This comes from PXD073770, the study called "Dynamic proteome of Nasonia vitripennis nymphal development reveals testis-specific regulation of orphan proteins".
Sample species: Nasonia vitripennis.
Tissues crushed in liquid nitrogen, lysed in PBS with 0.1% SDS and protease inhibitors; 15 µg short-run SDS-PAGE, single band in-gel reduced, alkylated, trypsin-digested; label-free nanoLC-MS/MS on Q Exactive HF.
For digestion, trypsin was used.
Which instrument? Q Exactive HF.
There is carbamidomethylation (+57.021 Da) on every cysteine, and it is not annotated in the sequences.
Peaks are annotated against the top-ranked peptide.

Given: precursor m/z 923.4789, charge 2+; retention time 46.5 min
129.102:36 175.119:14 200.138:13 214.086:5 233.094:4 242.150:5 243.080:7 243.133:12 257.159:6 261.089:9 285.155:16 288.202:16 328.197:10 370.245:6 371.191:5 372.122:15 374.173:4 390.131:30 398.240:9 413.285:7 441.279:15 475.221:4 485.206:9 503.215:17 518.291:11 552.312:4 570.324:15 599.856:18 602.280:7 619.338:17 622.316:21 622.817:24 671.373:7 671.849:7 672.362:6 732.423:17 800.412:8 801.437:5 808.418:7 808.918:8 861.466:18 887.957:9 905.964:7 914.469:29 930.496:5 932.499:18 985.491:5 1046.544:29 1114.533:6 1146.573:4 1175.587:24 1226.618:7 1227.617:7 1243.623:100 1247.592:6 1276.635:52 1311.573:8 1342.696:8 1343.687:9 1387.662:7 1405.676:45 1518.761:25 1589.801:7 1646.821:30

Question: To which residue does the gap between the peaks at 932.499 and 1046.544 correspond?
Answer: The interval measures 114.045 and matches asparagine (N), residue mass 114.043.

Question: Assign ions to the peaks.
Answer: 175.119: y1, 200.138: b2, 242.150: internal GAL, 243.133: internal LE, 257.159: b3, 288.202: y2, 328.197: b4, 370.245: internal KGAL, 371.191: internal GALE, 413.285: a5, 441.279: b5, 518.291: y4, 552.312: b6-H2O, 570.324: b6, 619.338: y5, 671.373: b7, 732.423: y6, 800.412: b8, 861.466: y7, 887.957: y16²⁺, 932.499: y8, 985.491: b10, 1046.544: y9, 1114.533: b11, 1175.587: y10, 1227.617: b12, 1276.635: y11, 1387.662: y12-H2O, 1405.676: y12, 1518.761: y13, 1589.801: y14, 1646.821: y15

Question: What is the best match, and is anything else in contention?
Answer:
#1 AKGALETENAELTTELR, probability 0.99

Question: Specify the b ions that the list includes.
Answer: b2, b3, b4, b5, b6, b7, b8, b10, b11 and b12.

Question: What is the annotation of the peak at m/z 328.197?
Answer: Peak at m/z 328.197, assigned b4: the first 4 residues (AKGA), charge 1+.